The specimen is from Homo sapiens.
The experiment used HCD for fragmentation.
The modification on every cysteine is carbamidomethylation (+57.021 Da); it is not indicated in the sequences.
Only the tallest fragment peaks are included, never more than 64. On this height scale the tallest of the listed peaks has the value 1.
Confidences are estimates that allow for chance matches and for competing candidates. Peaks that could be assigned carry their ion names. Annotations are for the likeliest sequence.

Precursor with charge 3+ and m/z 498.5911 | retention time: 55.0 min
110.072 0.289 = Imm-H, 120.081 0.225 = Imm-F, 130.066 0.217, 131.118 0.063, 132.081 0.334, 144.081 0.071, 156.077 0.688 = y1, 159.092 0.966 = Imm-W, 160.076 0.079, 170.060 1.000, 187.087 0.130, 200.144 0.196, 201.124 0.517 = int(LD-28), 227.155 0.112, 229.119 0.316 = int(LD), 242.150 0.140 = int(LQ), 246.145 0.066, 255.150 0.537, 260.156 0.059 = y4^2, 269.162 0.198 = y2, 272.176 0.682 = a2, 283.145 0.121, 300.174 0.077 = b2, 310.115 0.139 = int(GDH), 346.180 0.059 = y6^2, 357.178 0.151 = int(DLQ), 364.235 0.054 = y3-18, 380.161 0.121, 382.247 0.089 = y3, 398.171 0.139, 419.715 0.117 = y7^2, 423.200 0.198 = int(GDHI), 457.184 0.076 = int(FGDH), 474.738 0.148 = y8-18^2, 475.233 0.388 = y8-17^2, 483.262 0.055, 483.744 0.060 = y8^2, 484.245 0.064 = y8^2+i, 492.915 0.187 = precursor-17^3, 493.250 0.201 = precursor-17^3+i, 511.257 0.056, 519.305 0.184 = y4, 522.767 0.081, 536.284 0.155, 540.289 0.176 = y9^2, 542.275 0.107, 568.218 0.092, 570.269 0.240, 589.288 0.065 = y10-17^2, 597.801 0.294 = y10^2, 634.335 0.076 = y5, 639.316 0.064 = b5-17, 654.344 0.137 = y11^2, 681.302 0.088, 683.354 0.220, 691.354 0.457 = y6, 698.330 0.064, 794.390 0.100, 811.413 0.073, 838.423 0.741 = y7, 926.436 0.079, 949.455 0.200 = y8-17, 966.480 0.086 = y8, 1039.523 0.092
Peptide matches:
  WLDLQFGDHIIH | 99%
PTMs: none
Mass error: +3.5 ppm
Intensity explained: 65%
Bonds covered: 11 of 11
Protein: Carbohydrate sulfotransferase 10 (CHST10, O43529)
Position in protein: 251-262
Residues the ladder does not order: none